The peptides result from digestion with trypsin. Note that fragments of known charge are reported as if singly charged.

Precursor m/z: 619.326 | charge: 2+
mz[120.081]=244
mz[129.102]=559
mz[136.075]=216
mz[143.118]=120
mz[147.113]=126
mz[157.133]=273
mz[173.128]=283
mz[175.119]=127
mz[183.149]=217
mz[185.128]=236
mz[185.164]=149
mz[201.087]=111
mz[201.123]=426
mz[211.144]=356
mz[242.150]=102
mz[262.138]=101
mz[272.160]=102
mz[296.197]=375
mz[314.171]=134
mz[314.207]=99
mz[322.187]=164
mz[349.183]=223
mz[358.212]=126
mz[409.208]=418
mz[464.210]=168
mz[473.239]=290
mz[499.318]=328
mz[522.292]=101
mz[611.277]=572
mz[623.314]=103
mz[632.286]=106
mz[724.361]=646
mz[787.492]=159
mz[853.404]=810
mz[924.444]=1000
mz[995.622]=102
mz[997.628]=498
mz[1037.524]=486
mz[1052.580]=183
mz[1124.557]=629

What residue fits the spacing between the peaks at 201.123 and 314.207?
Between the peaks lies a gap of 113.084, matching leucine or isoleucine (L/I), for which the residue mass is 113.084.

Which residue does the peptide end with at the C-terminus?
That is arginine (R).

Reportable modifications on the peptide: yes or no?
No reportable modification.

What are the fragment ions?
175.12 (y1), 349.18 (y3), 464.21 (y4), 611.28 (y5), 724.36 (y6), 853.40 (y7), 924.44 (y8), 1037.52 (y9), 1124.56 (y10), 201.12 (b2), 314.21 (b3), 296.20 (b3-H2O), 173.13 (a2), 157.13 (int LA-CO), 185.13 (int LA), 201.09 (int AE), 272.16 (int SLA), 314.17 (int LAE), 120.08 (Imm-F)

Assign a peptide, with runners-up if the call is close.
ISLAELFDSSR
Assignment confidence: high, 99%

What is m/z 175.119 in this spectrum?
m/z 175.119 is labelled y1, which refers to the last residue (R), charge 1+.

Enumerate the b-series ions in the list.
b2 and b3.